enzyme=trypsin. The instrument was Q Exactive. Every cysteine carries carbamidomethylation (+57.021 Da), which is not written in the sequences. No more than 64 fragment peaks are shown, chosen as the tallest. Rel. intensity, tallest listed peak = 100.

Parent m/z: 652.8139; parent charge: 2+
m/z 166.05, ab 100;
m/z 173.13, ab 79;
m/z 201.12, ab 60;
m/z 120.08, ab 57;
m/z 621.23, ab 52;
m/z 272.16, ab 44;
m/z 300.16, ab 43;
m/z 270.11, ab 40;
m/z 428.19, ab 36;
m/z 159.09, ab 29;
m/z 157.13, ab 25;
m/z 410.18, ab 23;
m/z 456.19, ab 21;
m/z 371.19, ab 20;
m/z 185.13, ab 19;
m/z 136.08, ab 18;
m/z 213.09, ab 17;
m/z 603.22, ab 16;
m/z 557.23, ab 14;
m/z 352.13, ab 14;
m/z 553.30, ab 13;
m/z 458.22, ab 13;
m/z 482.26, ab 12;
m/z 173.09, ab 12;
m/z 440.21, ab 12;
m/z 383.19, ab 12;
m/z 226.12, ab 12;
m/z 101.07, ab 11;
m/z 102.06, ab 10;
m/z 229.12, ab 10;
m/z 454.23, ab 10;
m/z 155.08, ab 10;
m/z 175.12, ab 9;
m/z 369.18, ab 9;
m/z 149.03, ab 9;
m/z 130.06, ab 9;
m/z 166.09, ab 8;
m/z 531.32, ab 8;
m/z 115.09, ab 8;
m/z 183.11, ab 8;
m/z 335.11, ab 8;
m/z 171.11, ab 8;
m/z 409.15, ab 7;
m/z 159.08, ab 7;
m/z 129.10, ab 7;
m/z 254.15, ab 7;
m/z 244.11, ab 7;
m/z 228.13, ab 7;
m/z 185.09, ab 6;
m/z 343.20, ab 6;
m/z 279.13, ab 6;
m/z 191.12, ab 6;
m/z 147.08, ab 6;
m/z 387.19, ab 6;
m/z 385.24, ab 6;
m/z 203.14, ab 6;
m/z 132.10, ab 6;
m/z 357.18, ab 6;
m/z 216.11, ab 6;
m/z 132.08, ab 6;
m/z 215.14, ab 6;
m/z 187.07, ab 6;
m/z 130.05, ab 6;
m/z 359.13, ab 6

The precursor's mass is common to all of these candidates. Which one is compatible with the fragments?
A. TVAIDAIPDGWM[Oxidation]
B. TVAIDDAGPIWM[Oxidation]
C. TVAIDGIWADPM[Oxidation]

The peptide is TVAIDAIPDGWM[Oxidation] (A). How many b and y ions does each candidate match? 7 for A, 5 for B and 4 for C.

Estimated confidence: confident, 99%
Fragment matches: y1 166.05; a2 173.13; b2 201.12; y5 621.23; b3 272.16; internal-AID 300.16; internal-PDG 270.11; imm. W 159.09; internal-AI-CO 157.13; internal-PDGW 456.19; internal-AIDA 371.19; internal-AI 185.13; internal-PD 213.09; y5-H2O 603.22; y5-CH4SO 557.23; y2 352.13; b6-H2O 553.30; b5-H2O 482.26; internal-IPDG 383.19; y1-CH4SO 102.06; internal-ID 229.12; b2-H2O 183.11; internal-VA 171.11; y3 409.15; internal-DA-CO 159.08; b3-H2O 254.15; internal-GW 244.11; internal-PD-CO 185.09; b4 385.24; internal-GW-CO 216.11; internal-DA 187.07; internal-DGW 359.13